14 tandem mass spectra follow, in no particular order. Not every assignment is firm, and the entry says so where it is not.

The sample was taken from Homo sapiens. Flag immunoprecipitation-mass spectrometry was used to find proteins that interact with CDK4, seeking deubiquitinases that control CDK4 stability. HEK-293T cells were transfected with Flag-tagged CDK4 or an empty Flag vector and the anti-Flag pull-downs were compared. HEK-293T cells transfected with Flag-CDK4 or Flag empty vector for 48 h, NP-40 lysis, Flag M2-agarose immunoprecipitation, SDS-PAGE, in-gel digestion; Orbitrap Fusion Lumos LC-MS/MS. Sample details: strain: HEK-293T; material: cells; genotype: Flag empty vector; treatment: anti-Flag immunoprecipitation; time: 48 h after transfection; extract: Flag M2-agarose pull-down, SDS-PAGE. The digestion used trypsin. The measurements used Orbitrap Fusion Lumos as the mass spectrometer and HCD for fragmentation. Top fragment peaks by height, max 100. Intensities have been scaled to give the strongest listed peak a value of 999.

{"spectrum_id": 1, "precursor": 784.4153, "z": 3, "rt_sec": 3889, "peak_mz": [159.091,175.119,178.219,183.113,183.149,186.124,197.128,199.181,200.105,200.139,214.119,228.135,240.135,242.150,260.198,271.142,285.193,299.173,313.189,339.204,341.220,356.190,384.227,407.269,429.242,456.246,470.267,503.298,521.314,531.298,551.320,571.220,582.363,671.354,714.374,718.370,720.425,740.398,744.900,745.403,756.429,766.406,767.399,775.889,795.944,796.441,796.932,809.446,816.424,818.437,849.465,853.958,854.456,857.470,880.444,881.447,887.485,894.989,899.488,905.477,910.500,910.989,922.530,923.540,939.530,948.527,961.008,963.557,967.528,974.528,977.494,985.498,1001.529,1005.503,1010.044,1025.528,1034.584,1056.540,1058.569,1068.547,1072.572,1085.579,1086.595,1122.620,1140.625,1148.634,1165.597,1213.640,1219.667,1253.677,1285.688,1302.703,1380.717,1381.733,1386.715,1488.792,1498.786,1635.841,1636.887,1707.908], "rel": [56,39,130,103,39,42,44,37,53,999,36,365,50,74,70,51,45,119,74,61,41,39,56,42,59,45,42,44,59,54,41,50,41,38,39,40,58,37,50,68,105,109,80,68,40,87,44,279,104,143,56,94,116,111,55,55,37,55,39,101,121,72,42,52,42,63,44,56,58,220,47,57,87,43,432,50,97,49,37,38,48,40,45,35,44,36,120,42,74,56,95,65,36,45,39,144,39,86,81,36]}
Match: no peptide assigned

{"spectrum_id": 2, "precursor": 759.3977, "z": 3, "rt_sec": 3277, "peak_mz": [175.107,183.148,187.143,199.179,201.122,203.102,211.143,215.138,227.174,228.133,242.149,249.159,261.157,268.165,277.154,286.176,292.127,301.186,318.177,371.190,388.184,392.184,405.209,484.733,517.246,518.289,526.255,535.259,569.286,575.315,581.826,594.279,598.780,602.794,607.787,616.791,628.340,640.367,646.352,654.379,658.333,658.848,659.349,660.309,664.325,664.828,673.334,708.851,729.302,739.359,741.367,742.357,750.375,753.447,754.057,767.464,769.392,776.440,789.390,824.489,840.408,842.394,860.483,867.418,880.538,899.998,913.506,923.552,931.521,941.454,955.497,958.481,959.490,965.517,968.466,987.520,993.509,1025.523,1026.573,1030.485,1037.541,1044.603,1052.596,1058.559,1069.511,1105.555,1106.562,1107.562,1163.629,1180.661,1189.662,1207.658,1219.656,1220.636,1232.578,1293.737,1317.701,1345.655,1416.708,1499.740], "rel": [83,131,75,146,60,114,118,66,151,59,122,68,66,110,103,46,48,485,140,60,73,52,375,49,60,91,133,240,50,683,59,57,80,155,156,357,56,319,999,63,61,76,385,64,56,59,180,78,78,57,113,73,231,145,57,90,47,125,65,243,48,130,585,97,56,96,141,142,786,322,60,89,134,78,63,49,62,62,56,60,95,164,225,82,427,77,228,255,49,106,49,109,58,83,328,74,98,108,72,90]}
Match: TTSC[Propionamide]QHLVQYLATIAGISGNK
Estimated probability: 70%
Competing matches: none
Labelled peaks:
a2 175.107
internal-TI-CO 187.143
internal-IS 201.122
b2 203.102
internal-TI 215.138
internal-VQ 228.133
internal-IAG 242.149
internal-YL-CO 249.159
y2 261.157
internal-LAT-H2O 268.165
internal-YL 277.154
internal-LAT 286.176
internal-QY 292.127
y3 318.177
y4-NH3 388.184
y4 405.209
y5 518.289
b9-H2O²⁺ 526.255
b9²⁺ 535.259
y6 575.315
b10-H2O²⁺ 607.787
b10²⁺ 616.791
y7-H2O 628.340
y7 646.352
b11-H2O²⁺ 664.325
b11-H2O²⁺ 13C 664.828
b11²⁺ 673.334
b12²⁺ 708.851
b6 729.302
b13-H2O²⁺ 750.375
b7 842.394
y9 860.483
y10-H2O 913.506
y10 931.521
b8 941.454
y19²⁺ 1037.541
y11 1044.603
b9 1069.511
y12-H2O 1189.662
y12 1207.658
b10 1232.578
y13-H2O 1317.701
b11 1345.655
b12 1416.708
b13-H2O 1499.740

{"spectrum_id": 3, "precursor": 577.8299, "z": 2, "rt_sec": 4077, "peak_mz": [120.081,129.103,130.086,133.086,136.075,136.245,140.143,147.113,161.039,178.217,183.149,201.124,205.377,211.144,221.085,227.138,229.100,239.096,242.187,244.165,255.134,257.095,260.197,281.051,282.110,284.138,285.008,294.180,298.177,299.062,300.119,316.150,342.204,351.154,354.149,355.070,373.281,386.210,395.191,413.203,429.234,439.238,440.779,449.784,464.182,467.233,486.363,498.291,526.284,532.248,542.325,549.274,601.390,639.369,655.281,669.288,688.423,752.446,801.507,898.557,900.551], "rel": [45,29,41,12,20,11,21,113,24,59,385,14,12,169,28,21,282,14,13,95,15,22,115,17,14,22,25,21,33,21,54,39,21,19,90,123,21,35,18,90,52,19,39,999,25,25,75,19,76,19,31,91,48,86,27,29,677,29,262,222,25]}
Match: C[Pyro-carbamidomethyl]IPISDLILK
Estimated probability: 75%
Competing matches: none
Labelled peaks:
y1-H2O 129.103
y1-NH3 130.086
y1 147.113
internal-IP-CO 183.149
internal-IS 201.124
internal-IP 211.144
a2 229.100
y2-H2O 242.187
b2 257.095
y2 260.197
internal-PIS 298.177
internal-ISD 316.150
internal-DLI 342.204
b3 354.149
y3 373.281
internal-PISD 413.203
internal-ISDL 429.234
a4 439.238
y8-H2O²⁺ 440.779
y8²⁺ 449.784
b4 467.233
y4 486.363
internal-PISDL 526.284
y5 601.390
internal-PISDLI 639.369
b6 669.288
y6 688.423
y7 801.507
y8 898.557

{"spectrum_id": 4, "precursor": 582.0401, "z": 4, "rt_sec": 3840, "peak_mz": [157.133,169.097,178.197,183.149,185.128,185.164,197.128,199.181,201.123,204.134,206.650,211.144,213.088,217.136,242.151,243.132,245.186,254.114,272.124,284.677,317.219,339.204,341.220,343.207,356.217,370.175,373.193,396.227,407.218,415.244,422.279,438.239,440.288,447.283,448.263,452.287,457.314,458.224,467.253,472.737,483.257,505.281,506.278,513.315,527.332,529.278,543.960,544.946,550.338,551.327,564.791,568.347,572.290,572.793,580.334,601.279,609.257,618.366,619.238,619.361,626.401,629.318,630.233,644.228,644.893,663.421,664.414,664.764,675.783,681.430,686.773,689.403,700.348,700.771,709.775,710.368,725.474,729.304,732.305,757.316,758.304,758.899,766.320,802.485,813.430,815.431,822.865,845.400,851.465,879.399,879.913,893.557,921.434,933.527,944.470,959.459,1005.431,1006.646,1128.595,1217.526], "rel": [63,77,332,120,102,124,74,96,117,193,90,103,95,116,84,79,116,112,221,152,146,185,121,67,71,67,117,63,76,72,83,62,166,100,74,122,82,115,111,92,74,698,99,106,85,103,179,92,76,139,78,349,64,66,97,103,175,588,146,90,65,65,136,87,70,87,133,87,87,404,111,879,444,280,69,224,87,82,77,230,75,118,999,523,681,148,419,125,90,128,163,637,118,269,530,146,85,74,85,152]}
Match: KTPIQILGQEPDAEMVEYLI with a calcium ion in place of two protons (+37.947 Da) (unlocalised)
Estimated probability: 40%
Competing matches: none
Labelled peaks:
y2 245.186
b5²⁺ 284.677
b6²⁺ 341.220
b4-H2O 422.279
b4 440.288
b5-H2O 550.338
b5-NH3 551.327
b5 568.347
b6-H2O 663.421
b6-NH3 664.414
b6 681.430
b15²⁺ 845.400
b17²⁺ 959.459
y8 1005.431
y10 1217.526

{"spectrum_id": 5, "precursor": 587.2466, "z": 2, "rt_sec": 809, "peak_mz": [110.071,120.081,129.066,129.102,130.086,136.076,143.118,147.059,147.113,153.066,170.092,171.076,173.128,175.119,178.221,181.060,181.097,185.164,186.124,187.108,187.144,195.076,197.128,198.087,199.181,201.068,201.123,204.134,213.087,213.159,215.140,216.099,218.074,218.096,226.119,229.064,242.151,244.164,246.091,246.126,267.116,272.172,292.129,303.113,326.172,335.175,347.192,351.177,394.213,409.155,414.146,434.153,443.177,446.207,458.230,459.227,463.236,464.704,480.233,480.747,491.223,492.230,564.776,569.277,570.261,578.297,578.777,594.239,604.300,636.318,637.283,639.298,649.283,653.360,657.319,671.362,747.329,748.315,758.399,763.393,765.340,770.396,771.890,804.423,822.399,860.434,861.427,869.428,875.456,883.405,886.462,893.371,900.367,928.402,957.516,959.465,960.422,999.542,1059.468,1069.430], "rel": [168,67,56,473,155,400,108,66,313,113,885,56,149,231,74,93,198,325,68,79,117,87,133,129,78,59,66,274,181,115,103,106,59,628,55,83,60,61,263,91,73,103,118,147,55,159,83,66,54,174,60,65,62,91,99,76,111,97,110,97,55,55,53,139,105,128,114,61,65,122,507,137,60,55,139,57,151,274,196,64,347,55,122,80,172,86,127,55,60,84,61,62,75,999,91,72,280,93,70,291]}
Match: NMYQC[Propionamide]QMGK
Estimated probability: 90%
Competing matches: none
Labelled peaks:
y1-H2O 129.102
y1-NH3 130.086
imm. Y 136.076
y1 147.113
y2-H2O 186.124
y2-NH3 187.108
y2 204.134
a2 218.096
b2-NH3 229.064
b2 246.091
y3 335.175
b3 409.155
internal-C[Propionamide]QM 434.153
y4-NH3 446.207
y4 463.236
y7²⁺ 464.704
internal-YQC[Propionamide]Q 594.239
y5 637.283
y6-NH3 748.315
y6 765.340
y7 928.402

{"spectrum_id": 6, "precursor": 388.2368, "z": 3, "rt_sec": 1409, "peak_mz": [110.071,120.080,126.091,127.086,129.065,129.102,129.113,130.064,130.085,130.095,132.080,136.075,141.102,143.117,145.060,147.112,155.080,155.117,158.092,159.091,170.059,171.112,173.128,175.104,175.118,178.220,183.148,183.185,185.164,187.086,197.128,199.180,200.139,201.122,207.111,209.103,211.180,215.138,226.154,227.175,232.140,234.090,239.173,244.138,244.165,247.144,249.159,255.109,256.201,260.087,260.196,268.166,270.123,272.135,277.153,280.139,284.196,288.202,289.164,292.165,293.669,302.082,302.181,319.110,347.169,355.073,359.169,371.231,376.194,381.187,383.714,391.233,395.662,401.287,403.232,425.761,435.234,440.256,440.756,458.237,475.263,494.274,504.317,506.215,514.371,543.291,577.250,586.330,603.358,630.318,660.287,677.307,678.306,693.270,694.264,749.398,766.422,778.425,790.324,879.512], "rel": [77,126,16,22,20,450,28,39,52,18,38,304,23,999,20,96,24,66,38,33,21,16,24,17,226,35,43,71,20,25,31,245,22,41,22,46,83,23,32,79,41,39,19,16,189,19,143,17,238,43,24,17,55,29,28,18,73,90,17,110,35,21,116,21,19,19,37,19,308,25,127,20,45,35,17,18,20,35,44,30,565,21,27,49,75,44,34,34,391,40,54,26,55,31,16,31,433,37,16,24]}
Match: [Carbamidomethyl]-LLIYKVSNR
Estimated probability: 85%
Competing matches: none
Labelled peaks:
imm. R 129.113
imm. Y 136.075
a1 143.117
y1-NH3 158.092
b1 171.112
y1 175.118
internal-LI-CO 199.180
internal-LI 227.175
internal-IY-CO 249.159
a2 256.201
y2-NH3 272.135
internal-IY 277.153
b2 284.196
y2 289.164
internal-YK 292.165
y5-NH3²⁺ 293.669
y5²⁺ 302.181
y3-NH3 359.169
y3 376.194
y6²⁺ 383.714
internal-YKV 391.233
y7²⁺ 440.256
y4-NH3 458.237
y4 475.263
internal-IYKV 504.317
y5-NH3 586.330
y5 603.358
y6-NH3 749.398
y6 766.422
y7 879.512

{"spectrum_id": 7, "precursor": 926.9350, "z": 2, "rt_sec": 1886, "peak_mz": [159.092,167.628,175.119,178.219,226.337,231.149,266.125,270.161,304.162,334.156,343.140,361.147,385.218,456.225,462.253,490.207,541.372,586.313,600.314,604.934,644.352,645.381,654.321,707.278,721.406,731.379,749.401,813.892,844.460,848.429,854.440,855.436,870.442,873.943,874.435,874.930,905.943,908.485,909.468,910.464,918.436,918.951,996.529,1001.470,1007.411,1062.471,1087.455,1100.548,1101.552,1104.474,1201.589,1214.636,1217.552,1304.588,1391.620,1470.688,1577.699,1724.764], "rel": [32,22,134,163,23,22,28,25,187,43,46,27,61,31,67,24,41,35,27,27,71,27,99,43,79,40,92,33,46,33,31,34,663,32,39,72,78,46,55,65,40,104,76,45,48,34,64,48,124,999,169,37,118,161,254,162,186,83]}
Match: no reliable match

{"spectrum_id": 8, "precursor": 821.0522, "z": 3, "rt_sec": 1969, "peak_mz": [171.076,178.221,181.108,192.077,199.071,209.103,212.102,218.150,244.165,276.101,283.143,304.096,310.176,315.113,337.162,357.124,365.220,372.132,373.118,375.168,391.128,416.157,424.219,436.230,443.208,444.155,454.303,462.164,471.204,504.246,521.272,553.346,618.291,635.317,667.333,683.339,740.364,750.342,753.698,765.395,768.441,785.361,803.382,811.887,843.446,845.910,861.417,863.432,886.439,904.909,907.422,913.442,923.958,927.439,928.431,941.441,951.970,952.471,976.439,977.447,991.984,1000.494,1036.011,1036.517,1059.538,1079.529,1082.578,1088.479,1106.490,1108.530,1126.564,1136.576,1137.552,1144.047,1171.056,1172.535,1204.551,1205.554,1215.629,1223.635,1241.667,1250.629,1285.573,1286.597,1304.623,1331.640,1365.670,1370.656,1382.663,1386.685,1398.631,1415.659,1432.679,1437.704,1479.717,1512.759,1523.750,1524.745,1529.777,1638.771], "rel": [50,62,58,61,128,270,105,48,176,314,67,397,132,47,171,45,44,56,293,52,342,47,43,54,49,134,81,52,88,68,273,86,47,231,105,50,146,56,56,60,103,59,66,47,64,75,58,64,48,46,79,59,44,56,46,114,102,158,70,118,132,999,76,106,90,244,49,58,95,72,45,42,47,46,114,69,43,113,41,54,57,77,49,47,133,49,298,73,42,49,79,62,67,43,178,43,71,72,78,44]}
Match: C[Propionamide]ESAPGC[Carbamidomethyl]GVWQRPVIDNPNYK
Estimated probability: 90%
Competing matches: none
Labelled peaks:
internal-NP 212.102
a2 276.101
b2 304.096
y2 310.176
internal-PGC[Carbamidomethyl] 315.113
internal-PGC[Carbamidomethyl]G 372.132
b3-H2O 373.118
internal-PNY 375.168
b3 391.128
y3 424.219
b4-H2O 444.155
b4 462.164
internal-PGC[Carbamidomethyl]GV 471.204
y4-NH3 504.246
y4 521.272
y5-NH3 618.291
y5 635.317
y6 750.342
y12²⁺ 765.395
y14²⁺ 843.446
y7 863.432
b16-H2O²⁺ 904.909
y16²⁺ 951.970
y16²⁺ 13C 952.471
y17-NH3²⁺ 991.984
y17²⁺ 1000.494
y18²⁺ 1036.011
y18²⁺ 13C 1036.517
y9 1059.538
y19²⁺ 1079.529
y20²⁺ 1144.047
y12-NH3 1512.759
y12 1529.777

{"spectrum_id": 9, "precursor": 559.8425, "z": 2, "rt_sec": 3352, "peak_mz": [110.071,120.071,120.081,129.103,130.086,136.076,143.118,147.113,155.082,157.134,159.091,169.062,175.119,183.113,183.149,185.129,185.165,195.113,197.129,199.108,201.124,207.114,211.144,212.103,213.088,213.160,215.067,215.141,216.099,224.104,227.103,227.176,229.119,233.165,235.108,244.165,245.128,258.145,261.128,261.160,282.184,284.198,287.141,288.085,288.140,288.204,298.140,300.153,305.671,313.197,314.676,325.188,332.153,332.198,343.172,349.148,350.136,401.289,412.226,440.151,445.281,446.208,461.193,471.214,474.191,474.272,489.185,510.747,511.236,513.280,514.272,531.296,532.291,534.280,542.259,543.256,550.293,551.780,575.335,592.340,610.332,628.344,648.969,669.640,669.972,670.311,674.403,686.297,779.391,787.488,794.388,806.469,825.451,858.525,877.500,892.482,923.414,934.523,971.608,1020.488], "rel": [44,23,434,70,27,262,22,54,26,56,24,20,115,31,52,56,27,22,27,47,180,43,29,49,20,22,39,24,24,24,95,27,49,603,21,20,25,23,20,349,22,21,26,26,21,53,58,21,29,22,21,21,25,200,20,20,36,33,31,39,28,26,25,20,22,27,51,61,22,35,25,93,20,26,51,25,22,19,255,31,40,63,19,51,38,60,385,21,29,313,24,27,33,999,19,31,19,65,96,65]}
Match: FLALVC[Propionamide]ILR
Estimated probability: 90%
Competing matches: none
Labelled peaks:
imm. F 120.081
internal-LA-CO 157.134
y1 175.119
internal-LA 185.129
internal-LV-CO 185.165
internal-LV 213.160
internal-IL 227.176
a2 233.165
b2 261.160
internal-ALV 284.198
internal-C[Propionamide]I 288.140
y2 288.204
b3 332.198
y3 401.289
b4 445.281
y4 575.335
y5 674.403
y6 787.488
y7 858.525
y8 971.608

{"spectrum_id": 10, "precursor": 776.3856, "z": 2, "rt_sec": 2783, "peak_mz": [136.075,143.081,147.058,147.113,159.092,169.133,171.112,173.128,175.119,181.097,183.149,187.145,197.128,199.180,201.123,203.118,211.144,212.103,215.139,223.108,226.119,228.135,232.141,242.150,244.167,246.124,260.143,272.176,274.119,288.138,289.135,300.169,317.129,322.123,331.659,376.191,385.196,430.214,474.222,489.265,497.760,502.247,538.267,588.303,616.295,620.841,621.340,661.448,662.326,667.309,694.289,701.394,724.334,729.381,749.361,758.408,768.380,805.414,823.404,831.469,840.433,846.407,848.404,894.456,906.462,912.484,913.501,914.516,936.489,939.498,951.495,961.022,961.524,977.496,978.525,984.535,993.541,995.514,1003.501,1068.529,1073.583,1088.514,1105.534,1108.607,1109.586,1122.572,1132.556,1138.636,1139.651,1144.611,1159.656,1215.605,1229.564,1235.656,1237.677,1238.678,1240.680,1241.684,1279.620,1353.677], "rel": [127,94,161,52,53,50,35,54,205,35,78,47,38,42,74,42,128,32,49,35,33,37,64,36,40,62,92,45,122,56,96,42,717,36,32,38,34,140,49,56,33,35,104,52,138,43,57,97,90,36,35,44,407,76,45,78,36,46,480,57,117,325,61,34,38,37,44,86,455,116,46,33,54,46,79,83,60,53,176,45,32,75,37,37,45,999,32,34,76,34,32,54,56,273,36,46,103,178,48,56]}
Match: [Carbamyl]-AAMIWIVGEYAER
Estimated probability: 80%
Competing matches: none
Labelled peaks:
imm. Y 136.075
imm. W 159.092
y1 175.119
a3 289.135
b3 317.129
b4 430.214
y4 538.267
a5 588.303
b5 616.295
y5 667.309
y6 724.334
b6 729.381
y7 823.404
y8 936.489
y9-NH3 1105.534
y9 1122.572
y10 1235.656

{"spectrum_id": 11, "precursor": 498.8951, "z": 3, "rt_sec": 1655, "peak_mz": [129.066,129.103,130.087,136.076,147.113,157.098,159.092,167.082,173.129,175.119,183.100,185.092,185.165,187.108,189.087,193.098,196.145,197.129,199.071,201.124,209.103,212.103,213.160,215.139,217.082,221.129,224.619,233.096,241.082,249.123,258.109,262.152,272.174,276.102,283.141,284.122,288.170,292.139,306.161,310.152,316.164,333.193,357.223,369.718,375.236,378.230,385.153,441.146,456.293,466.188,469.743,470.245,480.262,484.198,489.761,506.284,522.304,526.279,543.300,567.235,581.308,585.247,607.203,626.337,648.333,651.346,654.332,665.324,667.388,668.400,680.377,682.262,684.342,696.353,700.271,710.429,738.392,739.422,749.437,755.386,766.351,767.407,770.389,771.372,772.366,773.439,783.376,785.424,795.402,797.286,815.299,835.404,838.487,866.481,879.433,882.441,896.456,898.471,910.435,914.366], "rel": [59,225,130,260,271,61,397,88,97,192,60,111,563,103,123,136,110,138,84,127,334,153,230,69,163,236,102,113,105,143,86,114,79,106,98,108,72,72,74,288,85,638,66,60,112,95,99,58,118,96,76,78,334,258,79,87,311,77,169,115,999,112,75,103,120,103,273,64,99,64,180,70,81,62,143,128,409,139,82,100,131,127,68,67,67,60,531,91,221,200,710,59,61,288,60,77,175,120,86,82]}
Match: no peptide assigned

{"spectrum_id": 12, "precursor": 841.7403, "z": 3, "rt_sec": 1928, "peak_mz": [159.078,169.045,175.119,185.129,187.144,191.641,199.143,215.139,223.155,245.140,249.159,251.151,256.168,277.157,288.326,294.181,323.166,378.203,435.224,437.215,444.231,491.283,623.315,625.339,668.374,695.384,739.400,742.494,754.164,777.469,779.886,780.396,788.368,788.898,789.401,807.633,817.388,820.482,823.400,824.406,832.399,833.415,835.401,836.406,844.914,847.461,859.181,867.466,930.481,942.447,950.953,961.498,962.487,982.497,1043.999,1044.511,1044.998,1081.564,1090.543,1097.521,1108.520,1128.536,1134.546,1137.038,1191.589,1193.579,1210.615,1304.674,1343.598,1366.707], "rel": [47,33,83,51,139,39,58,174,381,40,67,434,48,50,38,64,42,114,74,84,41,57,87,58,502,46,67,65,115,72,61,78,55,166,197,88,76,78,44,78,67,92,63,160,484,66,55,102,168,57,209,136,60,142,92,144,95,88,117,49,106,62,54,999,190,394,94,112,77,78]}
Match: HLGESVPDNPERFDSQPC[Propionamide]VLGR
Estimated probability: 35%
Competing matches: none
Labelled peaks:
y1 175.119
a2 223.155
b2 251.151
b4 437.215
internal-C[Propionamide]VLG 444.231
b6 623.315
b14-H2O²⁺ 788.368
b8-H2O 817.388
b8 835.401
y14-NH3²⁺ 836.406
y14²⁺ 844.914
y8 930.481
y16-NH3²⁺ 942.447
y16²⁺ 950.953
y18²⁺ 1043.999
y19²⁺ 1108.520
y20²⁺ 1137.038
y21²⁺ 1193.579

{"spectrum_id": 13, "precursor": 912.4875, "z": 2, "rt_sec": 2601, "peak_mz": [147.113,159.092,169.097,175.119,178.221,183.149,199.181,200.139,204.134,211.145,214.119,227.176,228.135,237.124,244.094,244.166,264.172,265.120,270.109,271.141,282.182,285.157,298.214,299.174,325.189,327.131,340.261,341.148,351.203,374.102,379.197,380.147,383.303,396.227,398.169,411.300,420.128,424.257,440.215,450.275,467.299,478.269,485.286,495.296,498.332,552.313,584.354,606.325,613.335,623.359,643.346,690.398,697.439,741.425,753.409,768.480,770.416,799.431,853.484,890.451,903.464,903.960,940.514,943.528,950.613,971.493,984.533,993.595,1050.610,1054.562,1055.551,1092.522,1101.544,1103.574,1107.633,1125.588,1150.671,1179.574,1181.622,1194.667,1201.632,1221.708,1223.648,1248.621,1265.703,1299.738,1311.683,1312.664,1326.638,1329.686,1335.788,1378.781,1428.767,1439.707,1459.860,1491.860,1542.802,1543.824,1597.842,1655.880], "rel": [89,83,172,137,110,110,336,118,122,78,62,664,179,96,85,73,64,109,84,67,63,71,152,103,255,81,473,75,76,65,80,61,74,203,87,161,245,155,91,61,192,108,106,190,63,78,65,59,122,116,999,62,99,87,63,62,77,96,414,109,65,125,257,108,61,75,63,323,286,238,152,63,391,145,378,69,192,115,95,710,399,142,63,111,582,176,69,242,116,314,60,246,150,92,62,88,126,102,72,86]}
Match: APLNVQFNSPLPGD[Carbamidomethyl]AVK
Estimated probability: 65%
Competing matches: none
Labelled peaks:
y1 147.113
b2 169.097
b3-H2O 264.172
b3 282.182
internal-PLN 325.189
internal-PGD[Carbamidomethyl] 327.131
b4-NH3 379.197
b4 396.227
internal-PGD[Carbamidomethyl]A 398.169
internal-PLNV 424.257
internal-LPGD[Carbamidomethyl] 440.215
a5 467.299
b5-NH3 478.269
b5 495.296
b6-NH3 606.325
b6 623.359
y6 643.346
b7-NH3 753.409
b7 770.416
y8 853.484
p-NH3²⁺ 903.960
y9 940.514
b9 971.493
y10 1054.562
b11 1181.622
y11 1201.632
y12-H2O 1311.683
y12-NH3 1312.664
y12 1329.686
y13 1428.767
y14 1542.802
y15 1655.880

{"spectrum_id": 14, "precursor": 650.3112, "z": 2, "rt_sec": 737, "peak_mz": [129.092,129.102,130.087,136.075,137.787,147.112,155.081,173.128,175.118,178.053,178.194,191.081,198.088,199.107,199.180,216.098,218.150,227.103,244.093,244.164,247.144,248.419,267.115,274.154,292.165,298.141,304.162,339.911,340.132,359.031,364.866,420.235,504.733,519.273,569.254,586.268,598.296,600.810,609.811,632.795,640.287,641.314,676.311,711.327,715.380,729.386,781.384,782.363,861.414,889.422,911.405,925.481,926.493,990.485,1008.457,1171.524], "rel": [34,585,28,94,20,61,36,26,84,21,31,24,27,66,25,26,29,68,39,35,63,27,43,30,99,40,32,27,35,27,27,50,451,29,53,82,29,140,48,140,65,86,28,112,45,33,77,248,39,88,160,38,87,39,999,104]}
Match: KYPEAAAC[Propionamide]YGR
Estimated probability: 70%
Competing matches: none
Labelled peaks:
imm. Y 136.075
y1 175.118
internal-PE-CO 199.107
internal-PE 227.103
b2-H2O 274.154
b2 292.165
internal-PEA 298.141
y9²⁺ 504.733
y4 569.254
y10²⁺ 586.268
y5 640.287
p-H2O²⁺ 641.314
y6 711.327
y7 782.363
y8 911.405
y9 1008.457
y10 1171.524